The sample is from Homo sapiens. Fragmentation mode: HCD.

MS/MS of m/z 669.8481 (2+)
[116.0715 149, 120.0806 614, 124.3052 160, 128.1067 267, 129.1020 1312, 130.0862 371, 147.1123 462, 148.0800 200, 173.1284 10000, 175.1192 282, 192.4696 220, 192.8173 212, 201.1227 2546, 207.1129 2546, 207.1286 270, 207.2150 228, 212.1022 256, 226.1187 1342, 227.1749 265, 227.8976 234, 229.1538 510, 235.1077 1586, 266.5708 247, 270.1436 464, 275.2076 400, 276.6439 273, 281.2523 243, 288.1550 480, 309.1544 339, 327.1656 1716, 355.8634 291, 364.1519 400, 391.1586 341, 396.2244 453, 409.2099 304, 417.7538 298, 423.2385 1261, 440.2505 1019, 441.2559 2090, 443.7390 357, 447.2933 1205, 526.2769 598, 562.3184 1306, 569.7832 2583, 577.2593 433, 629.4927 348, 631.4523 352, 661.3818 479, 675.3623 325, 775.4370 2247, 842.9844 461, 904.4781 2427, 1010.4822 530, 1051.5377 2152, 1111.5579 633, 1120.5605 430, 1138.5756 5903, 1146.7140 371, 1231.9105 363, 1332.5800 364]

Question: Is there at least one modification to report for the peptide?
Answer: Modifications to report: none.

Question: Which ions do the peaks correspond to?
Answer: y1 at 147.11; y2 at 275.21; y4 at 447.29; y5 at 562.32; y6 at 661.38; y7 at 775.44; y8 at 904.48; y9 at 1051.54; y9 2+ at 526.28; y10 at 1138.58; y10 2+ at 569.78; b2 at 201.12; b3 at 288.16; y1-H2O at 129.10; y1-NH3 at 130.09; y8-H2O 2+ at 443.74; y10-H2O at 1120.56; b3-H2O at 270.14; a2 at 173.13; int SF-CO at 207.11; int SF at 235.11; int SFE at 364.15; int FEN at 391.16; immonium F at 120.08

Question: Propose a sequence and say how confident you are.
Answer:
1) SISFENVDTAKK (99%)

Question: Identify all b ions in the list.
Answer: b2 and b3.